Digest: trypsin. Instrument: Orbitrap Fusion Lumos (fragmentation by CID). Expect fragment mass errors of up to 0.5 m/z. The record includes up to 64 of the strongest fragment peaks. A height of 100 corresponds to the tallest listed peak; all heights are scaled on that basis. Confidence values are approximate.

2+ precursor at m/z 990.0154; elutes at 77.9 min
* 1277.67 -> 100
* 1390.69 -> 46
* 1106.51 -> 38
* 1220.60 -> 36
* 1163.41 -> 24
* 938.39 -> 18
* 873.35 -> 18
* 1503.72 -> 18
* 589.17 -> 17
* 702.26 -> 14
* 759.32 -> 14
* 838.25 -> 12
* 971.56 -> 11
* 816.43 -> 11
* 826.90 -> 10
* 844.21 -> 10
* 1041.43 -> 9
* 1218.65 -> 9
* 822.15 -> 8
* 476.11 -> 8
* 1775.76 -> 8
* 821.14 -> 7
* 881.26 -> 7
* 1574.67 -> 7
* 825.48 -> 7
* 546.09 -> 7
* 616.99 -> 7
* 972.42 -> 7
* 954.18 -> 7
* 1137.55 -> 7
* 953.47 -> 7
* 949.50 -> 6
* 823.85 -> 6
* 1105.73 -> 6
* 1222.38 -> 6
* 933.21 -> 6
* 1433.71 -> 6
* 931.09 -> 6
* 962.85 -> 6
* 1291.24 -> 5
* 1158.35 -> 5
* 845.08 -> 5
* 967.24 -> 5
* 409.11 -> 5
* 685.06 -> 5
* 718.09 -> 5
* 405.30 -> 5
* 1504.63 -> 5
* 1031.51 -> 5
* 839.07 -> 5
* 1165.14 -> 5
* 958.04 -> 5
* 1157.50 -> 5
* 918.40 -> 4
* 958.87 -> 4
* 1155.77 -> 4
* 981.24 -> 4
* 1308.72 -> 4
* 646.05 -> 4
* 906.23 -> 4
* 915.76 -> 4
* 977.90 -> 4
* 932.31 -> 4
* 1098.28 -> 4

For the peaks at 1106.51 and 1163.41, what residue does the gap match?
The match is glycine (G): gap 56.90, residue mass 57.02.

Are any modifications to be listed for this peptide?
No modifications to list.

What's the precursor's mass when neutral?
Mass (neutral) 1978.016 Da, computed as (m/z − 1.00728) × 2.

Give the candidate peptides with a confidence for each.
YQIAIIGGGPAGYTAAEAAGK
P(correct): 99%
Alternatives: none close

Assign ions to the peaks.
476.11 = b4; 546.09 = y6; 589.17 = b5; 702.26 = b6; 759.32 = b7; 816.43 = b8; 844.21 = y19++; 873.35 = b9; 881.26 = y9; 938.39 = y10; 953.47 = b10-NH3; 1041.43 = b11; 1106.51 = y12; 1163.41 = y13; 1220.60 = y14; 1277.67 = y15; 1390.69 = y16; 1433.71 = b15; 1503.72 = y17; 1504.63 = b16; 1574.67 = y18; 1775.76 = b19